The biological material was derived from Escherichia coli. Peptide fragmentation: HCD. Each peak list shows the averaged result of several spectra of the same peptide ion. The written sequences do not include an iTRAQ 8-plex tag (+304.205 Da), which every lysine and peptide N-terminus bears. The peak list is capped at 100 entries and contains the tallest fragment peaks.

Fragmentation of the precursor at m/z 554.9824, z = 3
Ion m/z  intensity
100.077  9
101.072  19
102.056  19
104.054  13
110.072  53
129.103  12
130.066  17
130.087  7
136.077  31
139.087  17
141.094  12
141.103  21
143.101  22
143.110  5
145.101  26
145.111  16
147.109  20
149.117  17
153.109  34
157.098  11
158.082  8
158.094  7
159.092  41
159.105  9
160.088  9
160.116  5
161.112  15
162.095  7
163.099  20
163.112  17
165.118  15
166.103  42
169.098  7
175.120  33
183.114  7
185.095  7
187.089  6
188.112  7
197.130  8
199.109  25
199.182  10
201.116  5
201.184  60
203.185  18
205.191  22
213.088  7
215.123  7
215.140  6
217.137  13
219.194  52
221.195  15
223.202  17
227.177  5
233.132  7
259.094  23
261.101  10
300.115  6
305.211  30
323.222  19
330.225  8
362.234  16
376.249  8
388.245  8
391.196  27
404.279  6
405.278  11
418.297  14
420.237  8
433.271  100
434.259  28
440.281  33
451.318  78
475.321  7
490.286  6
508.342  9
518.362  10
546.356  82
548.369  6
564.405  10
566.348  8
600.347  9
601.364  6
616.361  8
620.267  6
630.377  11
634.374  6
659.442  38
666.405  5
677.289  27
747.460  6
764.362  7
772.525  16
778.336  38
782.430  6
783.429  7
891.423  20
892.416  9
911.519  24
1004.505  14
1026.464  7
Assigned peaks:
- 175.120: y1+ +R
- 391.196: y3+ +SE
- 620.267: y5+ +ND
- 677.289: y6+ +G
- 778.336: y7+ +T
- 891.423: y8+ +L
- 1004.505: y9+ +L
- 433.271: b1+ +Q
- 546.356: b2+ +I
- 659.442: b3+ +I
- 772.525: b4+ +L
- 158.094: y1-NH3+
- 405.278: a1+
- 518.362: a2+
- 101.072: immonium Q
- 102.056: immonium E
- 305.211: whole tag
- 892.416: y8+ isotope
Top hit: QIILLTGNDSER, probability 0.99
Chemical formula: C64[13C]7H123N20[15N]O24
Explained intensity: 29%
Residues the ladder does not order: N8-D9, S10-E11